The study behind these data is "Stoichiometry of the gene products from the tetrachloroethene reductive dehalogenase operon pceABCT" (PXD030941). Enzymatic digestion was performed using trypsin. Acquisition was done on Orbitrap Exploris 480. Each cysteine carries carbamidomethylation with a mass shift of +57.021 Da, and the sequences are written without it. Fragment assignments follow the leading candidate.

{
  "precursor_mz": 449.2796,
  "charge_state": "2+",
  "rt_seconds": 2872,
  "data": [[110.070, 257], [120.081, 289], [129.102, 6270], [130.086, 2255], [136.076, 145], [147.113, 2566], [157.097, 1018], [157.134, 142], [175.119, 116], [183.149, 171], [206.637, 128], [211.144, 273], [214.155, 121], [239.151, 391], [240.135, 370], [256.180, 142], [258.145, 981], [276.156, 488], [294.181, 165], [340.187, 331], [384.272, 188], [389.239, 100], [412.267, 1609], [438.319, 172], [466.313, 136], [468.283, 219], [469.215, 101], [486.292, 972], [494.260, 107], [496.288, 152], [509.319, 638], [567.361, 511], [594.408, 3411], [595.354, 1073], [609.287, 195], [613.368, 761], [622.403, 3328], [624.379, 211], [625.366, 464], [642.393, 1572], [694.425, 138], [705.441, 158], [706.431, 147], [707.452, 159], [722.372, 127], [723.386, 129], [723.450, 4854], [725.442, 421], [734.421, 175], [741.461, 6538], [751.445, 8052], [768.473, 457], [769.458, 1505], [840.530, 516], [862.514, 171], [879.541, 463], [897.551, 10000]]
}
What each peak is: [(129.102, "a2"), (130.086, "y1-NH3"), (147.113, "y1"), (157.097, "b2"), (183.149, "internal PL-CO"), (206.637, "b4(2+)"), (211.144, "internal PL"), (258.145, "y2-H2O"), (276.156, "y2"), (340.187, "internal PLE"), (384.272, "a4"), (389.239, "y3"), (412.267, "b4"), (466.313, "internal VRPL"), (468.283, "y4-H2O"), (486.292, "y4"), (496.288, "internal RPLE"), (509.319, "b5"), (594.408, "a6"), (622.403, "b6"), (624.379, "y5-H2O"), (625.366, "y5-NH3"), (642.393, "y5"), (723.450, "y6-H2O"), (734.421, "b7-NH3"), (741.461, "y6"), (751.445, "b7"), (840.530, "y7"), (897.551, "precursor")]
Top hit: GVVRPLEK
Assignment confidence: 0.99
Molecular formula: C40H72N12O11; Calculated mass: 896.5444 Da; Share of listed intensity explained: 87%; Bonds covered: 7 of 7; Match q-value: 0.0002; Order not fixed by the main ion series: none